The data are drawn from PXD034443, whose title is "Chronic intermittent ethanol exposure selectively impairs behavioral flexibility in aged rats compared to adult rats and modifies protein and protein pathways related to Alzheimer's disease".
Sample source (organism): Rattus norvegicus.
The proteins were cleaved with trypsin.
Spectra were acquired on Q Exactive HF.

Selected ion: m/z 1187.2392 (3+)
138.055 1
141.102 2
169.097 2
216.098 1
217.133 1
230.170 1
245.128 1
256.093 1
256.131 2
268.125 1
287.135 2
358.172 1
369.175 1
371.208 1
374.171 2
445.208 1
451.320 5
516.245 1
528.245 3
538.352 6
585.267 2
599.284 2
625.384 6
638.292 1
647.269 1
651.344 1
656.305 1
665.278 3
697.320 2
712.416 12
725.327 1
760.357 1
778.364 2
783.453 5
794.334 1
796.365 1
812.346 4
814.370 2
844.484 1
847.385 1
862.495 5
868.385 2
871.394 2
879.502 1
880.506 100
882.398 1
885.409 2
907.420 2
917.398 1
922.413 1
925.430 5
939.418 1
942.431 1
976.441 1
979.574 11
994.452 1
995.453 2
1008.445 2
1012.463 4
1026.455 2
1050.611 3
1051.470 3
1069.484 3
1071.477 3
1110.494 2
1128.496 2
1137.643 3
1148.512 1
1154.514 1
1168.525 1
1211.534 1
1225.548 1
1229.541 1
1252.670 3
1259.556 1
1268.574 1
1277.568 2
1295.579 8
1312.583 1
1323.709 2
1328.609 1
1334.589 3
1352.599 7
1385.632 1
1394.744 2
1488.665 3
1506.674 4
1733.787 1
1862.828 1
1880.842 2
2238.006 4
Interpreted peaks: y1 +K[TMTpro] (451.320), y2 +S (538.352), y3 +S (625.384), y4 +S (712.416), y5 +A (783.453), y6 +P (880.506), y7 +V (979.574), y8 +A (1050.611), y9 +S (1137.643), y10 +D (1252.670), y11 +A (1323.709), y12 +A (1394.744), b2 +FP (245.128), b6 (697.320), b7 +D (812.346), b8 +L (925.430), b9 +S (1012.463), b10 +G (1069.484), b12 +PE (1295.579), b13 +G (1352.599), b15 +PG (1506.674), y6-H2O (862.495), b5-H2O (516.245), b7-H2O (794.334), b8-H2O (907.420), b9-H2O (994.452), b10-H2O (1051.470), b12-H2O (1277.568), b13-H2O (1334.589), b15-H2O (1488.665), a2 (217.133), int(PA-CO) (141.102), int(PA) (169.097), int(SQ) (216.098), int(PAS) (256.131), int(ASQ) (287.135), int(ASQA) (358.172), int(PFE) (374.171), int(PFEA) (445.208), int(PGPFE) (528.245), int(PGPFEA) (599.284), int(PTSTYD) (665.278)
Top candidate: FPTSTYDLSGPEGPGPFEASQAADSAVPASSSK[TMTpro], probability 99%
Modifications: a TMTpro tag on K33
Mass error: -0.1 ppm
Bonds covered: 21 of 32
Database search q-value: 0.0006
Observed mass: 3558.696 Da